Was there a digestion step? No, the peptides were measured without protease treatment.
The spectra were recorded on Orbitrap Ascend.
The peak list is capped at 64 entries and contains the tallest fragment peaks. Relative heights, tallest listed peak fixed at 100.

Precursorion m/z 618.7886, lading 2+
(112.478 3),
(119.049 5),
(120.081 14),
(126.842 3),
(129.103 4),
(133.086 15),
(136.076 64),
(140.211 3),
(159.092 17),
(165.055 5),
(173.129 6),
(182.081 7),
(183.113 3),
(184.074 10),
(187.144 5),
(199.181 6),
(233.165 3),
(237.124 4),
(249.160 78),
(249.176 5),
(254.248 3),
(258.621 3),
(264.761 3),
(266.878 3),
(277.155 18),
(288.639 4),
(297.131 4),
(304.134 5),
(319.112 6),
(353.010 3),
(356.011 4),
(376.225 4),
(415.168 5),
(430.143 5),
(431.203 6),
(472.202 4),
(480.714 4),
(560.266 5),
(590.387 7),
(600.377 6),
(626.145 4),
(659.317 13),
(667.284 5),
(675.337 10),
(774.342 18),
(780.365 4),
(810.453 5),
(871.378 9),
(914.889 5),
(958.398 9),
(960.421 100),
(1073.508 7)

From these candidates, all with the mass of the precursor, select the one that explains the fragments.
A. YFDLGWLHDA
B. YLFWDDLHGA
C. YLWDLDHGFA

Candidate C: YLWDLDHGFA.

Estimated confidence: confident
Annotated peaks:
120.081 → Imm-F
136.076 → Imm-Y
159.092 → Imm-W
237.124 → y2
249.160 → a2
277.155 → b2
431.203 → y4
480.714 → y8^2
659.317 → y6
774.342 → y7
960.421 → y8
1073.508 → y9